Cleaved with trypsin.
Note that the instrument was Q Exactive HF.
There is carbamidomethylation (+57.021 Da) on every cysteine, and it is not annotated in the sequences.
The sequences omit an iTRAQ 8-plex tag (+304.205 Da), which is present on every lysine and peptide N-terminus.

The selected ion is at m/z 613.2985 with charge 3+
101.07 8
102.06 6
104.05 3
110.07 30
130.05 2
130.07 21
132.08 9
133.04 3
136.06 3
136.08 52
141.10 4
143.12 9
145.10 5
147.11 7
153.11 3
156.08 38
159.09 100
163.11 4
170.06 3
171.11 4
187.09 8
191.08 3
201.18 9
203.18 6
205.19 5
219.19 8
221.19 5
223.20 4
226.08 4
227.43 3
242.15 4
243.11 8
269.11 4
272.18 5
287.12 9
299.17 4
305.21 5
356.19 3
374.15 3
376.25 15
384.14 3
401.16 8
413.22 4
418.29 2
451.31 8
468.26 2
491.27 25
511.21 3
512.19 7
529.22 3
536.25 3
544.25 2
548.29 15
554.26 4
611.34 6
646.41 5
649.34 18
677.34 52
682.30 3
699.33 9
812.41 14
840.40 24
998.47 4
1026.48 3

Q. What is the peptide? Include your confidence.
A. ADGEYWLGLQNMH (99%)

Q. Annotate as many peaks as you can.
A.
ion	m/z
immonium Q	101.07
immonium E	102.06
immonium M	104.05
immonium H	110.07
immonium Y	136.08
int LG-CO	143.12
y1	156.08
immonium W	159.09
int LG	171.11
int LQ	242.15
int QN	243.11
y2-H2O	269.11
y2	287.12
int GLQ	299.17
int LQN	356.19
int QNM	374.15
b1	376.25
y3-NH3	384.14
y3	401.16
int GLQN	413.22
b2	491.27
y4-H2O	511.21
y4-NH3	512.19
y4	529.22
b3	548.29
b4	677.34
y6-NH3	682.30
y6	699.33
y7	812.41
b5	840.40
y8	998.47
b6	1026.48

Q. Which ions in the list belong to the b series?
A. b1, b2, b3, b4, b5 and b6.